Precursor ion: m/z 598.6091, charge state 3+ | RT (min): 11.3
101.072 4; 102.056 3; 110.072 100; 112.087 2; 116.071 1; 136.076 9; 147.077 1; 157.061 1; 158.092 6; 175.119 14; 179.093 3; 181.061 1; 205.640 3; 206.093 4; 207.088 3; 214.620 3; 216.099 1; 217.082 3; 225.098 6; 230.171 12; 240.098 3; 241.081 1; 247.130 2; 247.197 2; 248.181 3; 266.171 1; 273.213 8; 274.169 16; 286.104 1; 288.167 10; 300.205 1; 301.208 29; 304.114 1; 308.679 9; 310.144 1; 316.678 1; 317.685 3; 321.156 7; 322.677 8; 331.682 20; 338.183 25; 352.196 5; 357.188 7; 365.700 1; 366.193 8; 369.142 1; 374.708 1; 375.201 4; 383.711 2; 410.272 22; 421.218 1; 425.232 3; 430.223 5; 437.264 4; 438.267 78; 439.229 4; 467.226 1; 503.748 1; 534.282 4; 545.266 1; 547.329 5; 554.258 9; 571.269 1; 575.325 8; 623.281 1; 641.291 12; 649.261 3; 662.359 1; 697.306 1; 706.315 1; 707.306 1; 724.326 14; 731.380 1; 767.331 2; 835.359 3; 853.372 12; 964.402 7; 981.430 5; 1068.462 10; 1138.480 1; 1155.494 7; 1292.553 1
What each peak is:
- 101.072: immonium Q
- 102.056: immonium E
- 110.072: immonium H
- 112.087: immonium R-NH3
- 136.076: immonium Y
- 158.092: y1-NH3
- 175.119: y1
- 207.088: int(HS-H2O)
- 216.099: int(SQ)
- 217.082: int(SE)
- 225.098: int(HS)
- 230.171: intact tag
- 273.213: a1
- 286.104: int(SSE-H2O)
- 288.167: b3^2
- 301.208: b1
- 304.114: int(SSE)
- 321.156: y2-NH3
- 322.677: b4-H2O^2
- 331.682: b4^2
- 338.183: y2
- 366.193: b5-H2O^2
- 375.201: b5^2
- 410.272: a2
- 430.223: b6-H2O^2
- 438.267: b2
- 439.229: b6^2
- 467.226: y3
- 503.748: b7^2
- 547.329: a3
- 554.258: y4
- 575.325: b3
- 623.281: y5-H2O
- 641.291: y5
- 662.359: b4
- 724.326: y6-CH4SO
- 731.380: b5-H2O
- 853.372: y7-CH4SO
- 981.430: y8-CH4SO
- 1068.462: y9-CH4SO
- 1155.494: y10-CH4SO
- 1292.553: y11-CH4SO
Peptide: (+229.16)-AHHSSQEM(+15.99)SSEYR
Reliability: secure
Alternatives: none in contention
Modifications: a TMT 6/10/11-plex tag on the N-terminus and oxidation on M8 | Mass error: +3.0 ppm | Share of listed intensity explained: 81% | Bond coverage: 12 of 12 | Neutral mass: 1792.805 Da

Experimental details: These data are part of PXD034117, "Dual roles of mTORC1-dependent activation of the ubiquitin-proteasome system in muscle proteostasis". Material from Mus musculus was analysed. Sample details: material: skeletal muscle. Peptides were produced with trypsin as the protease. Spectra from Q Exactive HF.